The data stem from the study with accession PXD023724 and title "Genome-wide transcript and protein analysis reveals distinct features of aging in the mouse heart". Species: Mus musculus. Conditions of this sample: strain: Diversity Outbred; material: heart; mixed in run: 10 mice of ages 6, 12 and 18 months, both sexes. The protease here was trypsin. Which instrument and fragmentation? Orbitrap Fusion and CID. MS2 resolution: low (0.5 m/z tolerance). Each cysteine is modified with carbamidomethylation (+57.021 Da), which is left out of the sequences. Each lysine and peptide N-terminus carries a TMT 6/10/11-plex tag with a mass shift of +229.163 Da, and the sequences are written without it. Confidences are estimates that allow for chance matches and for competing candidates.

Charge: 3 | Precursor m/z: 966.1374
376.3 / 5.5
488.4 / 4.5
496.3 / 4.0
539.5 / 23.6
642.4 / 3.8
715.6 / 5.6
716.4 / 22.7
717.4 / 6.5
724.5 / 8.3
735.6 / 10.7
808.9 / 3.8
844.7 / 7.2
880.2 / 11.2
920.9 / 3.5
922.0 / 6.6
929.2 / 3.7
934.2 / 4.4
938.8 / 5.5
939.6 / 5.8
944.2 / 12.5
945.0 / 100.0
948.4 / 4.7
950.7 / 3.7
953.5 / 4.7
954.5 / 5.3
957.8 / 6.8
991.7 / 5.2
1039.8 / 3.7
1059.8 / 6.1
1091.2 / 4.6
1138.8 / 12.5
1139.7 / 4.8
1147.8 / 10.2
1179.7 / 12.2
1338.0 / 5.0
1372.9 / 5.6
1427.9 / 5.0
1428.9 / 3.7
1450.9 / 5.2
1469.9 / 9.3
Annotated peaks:
376.3  y1
488.4  b2
539.5  y2
716.4  b4
717.4  b4 isotope
735.6  y11++
880.2  y14++ or b13++
938.8  y6
991.7  b6
1039.8  y7
1091.2  y17++
1138.8  y8 or b7
1179.7  b19++
1372.9  y10
1427.9  b10
1428.9  b10 isotope
1469.9  y11
Call: EEIDQM(+15.99)FAAFPPDVTGNLDYK with a sodium ion in place of a proton (+21.982 Da) (unlocalised), probability 0.90
Measured neutral mass: 2895.390 Da